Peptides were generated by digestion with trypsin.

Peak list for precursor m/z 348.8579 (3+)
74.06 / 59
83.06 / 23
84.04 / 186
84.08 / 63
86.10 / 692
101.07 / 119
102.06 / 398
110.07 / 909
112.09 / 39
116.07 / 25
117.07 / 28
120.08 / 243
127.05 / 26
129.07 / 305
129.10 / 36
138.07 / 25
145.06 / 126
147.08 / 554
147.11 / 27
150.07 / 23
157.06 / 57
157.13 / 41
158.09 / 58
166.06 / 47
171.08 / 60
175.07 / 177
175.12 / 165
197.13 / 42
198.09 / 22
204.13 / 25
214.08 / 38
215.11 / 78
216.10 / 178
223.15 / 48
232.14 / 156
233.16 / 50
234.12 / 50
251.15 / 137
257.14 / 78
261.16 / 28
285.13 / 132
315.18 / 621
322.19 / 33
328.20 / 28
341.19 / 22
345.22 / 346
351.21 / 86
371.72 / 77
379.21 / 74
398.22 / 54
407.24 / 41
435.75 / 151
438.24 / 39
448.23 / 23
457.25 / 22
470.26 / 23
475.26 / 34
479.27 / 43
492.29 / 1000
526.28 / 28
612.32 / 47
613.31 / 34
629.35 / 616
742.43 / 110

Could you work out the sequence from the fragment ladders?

Precursor neutral mass is 1043.552 Da (m/z 348.8579, charge state 3+).

y series, reading in from the C-terminus, initial value water plus a proton (19.018):
y1 175.12: +156.10 = R
y2 232.14: +57.02 = G
y3 345.22: +113.08 = L/I
y4 492.29: +147.07 = F
y5 629.35: +137.06 = H
y6 742.43: +113.08 = L/I
From the final y ion to the full peptide (MH+): 302.13 = a gap of unknown composition

Reading, N- to C-terminus: {302.13}LHFLGR (unresolved stretches are given as masses). Each L may be isoleucine.

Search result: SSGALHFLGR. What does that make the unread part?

- SSGA: calculated 302.123, observed 302.13
Peptide mass: 1043.551 Da (calculated).

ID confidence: confident, 99%
Fragment matches:
m/z 492.29: y4
m/z 110.07: Imm-H
m/z 86.10: Imm-L/I
m/z 315.18: y5(2+)
m/z 629.35: y5
m/z 147.08: a2
m/z 345.22: y3
m/z 129.07: internal GA
m/z 120.08: Imm-F
m/z 216.10: internal SGA
m/z 175.07: b2
m/z 175.12: y1
m/z 232.14: y2
m/z 435.75: y8(2+)
m/z 251.15: internal LH
m/z 285.13: internal HF
m/z 145.06: internal SG
m/z 101.07: internal GA-28
m/z 742.43: y6
m/z 257.14: internal HF-28
m/z 215.11: y2-17
m/z 371.72: y6(2+)
m/z 379.21: internal GALH
m/z 158.09: y1-17
m/z 157.06: b2-18
m/z 398.22: internal LHF
m/z 233.16: internal FL-28
m/z 223.15: internal LH-28
m/z 612.32: y5-17
m/z 479.27: y9(2+)
m/z 407.24: y7(2+)
m/z 112.09: Imm-R-17
m/z 214.08: b3-18
m/z 475.26: y4-17
m/z 322.19: internal ALH
m/z 328.20: y3-17
m/z 117.07: internal SG-28
m/z 261.16: internal FL
m/z 127.05: internal SG-18
m/z 470.26: y9-18(2+)
m/z 198.09: internal SGA-18